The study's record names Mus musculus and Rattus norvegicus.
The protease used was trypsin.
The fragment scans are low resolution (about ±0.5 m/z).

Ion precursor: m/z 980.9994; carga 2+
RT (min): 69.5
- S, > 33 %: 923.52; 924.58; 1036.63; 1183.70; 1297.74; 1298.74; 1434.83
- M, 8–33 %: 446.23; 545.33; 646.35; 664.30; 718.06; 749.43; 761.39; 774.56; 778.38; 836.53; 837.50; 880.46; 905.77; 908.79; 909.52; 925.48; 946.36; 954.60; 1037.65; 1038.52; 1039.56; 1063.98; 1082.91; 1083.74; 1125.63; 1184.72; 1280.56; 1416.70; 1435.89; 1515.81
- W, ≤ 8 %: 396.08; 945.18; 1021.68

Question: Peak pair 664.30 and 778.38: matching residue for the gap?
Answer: The residue matching the gap of 114.08 is asparagine (N), residue mass 114.04.

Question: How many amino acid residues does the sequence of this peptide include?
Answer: 19 residues long.

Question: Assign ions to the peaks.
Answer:
y4: 446.23
y5: 545.33
y7: 749.43
y8: 836.53
y9: 923.52
y10: 1036.63
y11: 1183.70
y12: 1297.74
y13: 1434.83
y13^2+: 718.06
y14^2+: 774.56
y16^2+: 880.46
b7: 664.30
b8: 778.38
b10: 1038.52
b11: 1125.63
b14: 1416.70
b15: 1515.81
b5-H2O: 396.08
b7-H2O: 646.35
b8-NH3: 761.39
b10-NH3: 1021.68
y8 iso1: 837.50
y9 iso1: 924.58
y10 iso1: 1037.65
b10 iso1: 1039.56
y11 iso1: 1184.72
y12 iso1: 1298.74
y13 iso1: 1435.89

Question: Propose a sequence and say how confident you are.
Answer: SGGPDLHNFISSGFVTLGR - almost certain

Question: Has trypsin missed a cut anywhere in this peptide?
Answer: No.